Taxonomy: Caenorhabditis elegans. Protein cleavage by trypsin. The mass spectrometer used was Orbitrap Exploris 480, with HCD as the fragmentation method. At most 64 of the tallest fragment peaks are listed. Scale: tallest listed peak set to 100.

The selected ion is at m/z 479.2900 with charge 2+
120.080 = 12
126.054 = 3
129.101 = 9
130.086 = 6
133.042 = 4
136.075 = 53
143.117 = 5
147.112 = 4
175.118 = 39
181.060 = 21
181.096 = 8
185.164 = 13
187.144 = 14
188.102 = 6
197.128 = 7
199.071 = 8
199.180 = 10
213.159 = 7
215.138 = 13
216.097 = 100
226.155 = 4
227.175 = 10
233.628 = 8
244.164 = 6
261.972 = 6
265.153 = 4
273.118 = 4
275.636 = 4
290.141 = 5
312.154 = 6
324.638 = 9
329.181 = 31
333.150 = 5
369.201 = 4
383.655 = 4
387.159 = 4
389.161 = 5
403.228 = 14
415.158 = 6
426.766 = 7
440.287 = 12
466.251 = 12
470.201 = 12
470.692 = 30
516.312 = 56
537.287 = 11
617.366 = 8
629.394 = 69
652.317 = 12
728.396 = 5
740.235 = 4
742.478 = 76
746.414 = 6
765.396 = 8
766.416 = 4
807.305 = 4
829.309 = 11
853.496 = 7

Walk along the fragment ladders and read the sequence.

Precursor (2+) at m/z 479.2900: neutral mass 956.565 Da.

y ladder from the C-terminus, baseline water + proton = 19.018:
y1 175.118: +156.100 = R
y2 290.141: +115.023 = D
y3 403.228: +113.087 = L/I
y4 516.312: +113.084 = L/I
y5 629.394: +113.082 = L/I
y6 742.478: +113.084 = L/I
From the last y ion to the intact peptide (MH+): 215.09 = perhaps N + T, or Q + S (order unknown)

b ladder, read from the N-terminal end, beginning with a proton (1.007):
b2 216.097: +215.090 = perhaps N + T, or Q + S (order unknown)
b3 329.181: +113.084 = L/I

Putting the steps together: <215.090>LLLLDR. This is not a full sequence. Each L may be isoleucine.

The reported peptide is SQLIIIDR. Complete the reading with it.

SQ accounts for the 215.090 gap (calc. 215.091).
Total: 956.565 Da calculated, 956.565 Da from the precursor.

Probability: 99%
Annotation:
- y1 +R, 175.118
- y2 +D, 290.141
- y3 +I, 403.228
- y4 +I, 516.312
- y5 +I, 629.394
- y6 +L, 742.478
- b2 +SQ, 216.097
- b3 +L, 329.181
- y2-NH3, 273.118
- y7-H2O 2+, 426.766
- b2-NH3, 199.071
- b3-NH3, 312.154
- a2, 188.102
- int. LI-CO, 199.180
- int. LI, 227.175